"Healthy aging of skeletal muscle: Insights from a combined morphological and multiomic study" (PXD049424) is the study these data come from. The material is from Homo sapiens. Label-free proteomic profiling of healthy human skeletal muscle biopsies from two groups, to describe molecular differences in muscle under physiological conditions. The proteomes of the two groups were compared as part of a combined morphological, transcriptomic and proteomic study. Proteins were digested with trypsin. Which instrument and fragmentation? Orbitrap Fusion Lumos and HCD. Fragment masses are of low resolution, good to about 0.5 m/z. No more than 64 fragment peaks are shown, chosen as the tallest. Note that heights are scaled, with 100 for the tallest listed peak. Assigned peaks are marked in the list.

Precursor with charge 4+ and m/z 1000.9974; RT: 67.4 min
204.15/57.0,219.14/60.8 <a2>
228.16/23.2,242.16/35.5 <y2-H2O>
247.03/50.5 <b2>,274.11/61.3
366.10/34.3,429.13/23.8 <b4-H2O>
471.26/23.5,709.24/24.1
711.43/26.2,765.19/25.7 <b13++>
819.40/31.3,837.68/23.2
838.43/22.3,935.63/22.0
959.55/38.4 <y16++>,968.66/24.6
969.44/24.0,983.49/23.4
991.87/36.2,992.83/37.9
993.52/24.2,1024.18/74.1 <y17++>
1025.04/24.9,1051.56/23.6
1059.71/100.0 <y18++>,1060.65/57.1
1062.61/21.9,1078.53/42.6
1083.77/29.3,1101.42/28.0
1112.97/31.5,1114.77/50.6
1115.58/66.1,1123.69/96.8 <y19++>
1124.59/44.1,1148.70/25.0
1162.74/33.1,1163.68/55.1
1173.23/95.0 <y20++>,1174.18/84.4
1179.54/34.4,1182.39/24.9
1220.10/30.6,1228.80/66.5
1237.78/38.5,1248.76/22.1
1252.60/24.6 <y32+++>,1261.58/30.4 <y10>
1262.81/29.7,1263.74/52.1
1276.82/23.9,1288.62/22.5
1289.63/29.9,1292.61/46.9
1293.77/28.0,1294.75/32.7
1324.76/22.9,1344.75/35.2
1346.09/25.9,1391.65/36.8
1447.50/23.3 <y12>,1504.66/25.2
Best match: M[Oxidation]VSLLQEKNDLQLQVQAEQDNLADAEERC[Carbamidomethyl]DQLIK (0.90)
Modifications: oxidation on M1 and carbamidomethylation on C29
Molecular formula: C166H278N48O62S2
Calculated monoisotopic mass: 3999.9518 Da
Explained intensity: 28%
Backbone bonds with an ion: 9 of 33
Protein: Myosin-7 (MYH7, P12883)
Location: 877-910
Taxon: Homo sapiens